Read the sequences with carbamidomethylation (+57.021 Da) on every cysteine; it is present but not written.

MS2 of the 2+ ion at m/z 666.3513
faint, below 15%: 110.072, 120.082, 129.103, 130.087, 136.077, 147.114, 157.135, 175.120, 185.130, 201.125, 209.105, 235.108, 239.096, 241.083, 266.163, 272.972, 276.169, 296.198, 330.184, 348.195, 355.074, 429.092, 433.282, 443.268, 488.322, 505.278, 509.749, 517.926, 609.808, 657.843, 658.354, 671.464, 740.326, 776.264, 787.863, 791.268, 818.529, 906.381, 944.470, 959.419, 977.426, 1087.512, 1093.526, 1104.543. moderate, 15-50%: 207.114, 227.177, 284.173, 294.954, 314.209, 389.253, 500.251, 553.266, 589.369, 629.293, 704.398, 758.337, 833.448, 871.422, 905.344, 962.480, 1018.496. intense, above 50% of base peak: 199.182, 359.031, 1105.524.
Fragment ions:
* 147.114 = y1 +K
* 284.173 = y2 +H
* 500.251 = y4 +SE
* 629.293 = y5 +Q(+0.98)
* 758.337 = y6 +E
* 871.422 = y7 +L
* 1018.496 = y8 +F
* 509.749 = y8^2
* 1105.524 = y9 +S
* 553.266 = y9^2
* 609.808 = y10^2 +L
* 227.177 = b2 +LL
* 314.209 = b3 +S
* 129.103 = y1-18
* 130.087 = y1-17
* 266.163 = y2-18
* 740.326 = y6-18
* 1087.512 = y9-18
* 296.198 = b3-18
* 443.268 = b4-18
* 199.182 = a2
* 657.843 = precursor-17^2
* 201.125 = LS internal
* 207.114 = SF-28 internal
* 235.108 = SF internal
* 330.184 = LSF-18 internal
* 348.195 = LSF internal
* 110.072 = imm(H)
* 120.082 = imm(F)
Call: LLSFLEQ(+0.98)SEHK
Confidence: 0.99
Modifications: deamidation on Q7 | Calculated mass: 1330.6769 Da | Precursor error: +8.4 ppm | Bonds covered: 9 of 10 | Source protein: BRCA1-A complex subunit RAP80 (UIMC1, Q96RL1) | Organism: Homo sapiens

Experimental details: Sample origin: Homo sapiens. The enzyme used for digestion was trypsin. Dissociation method: HCD.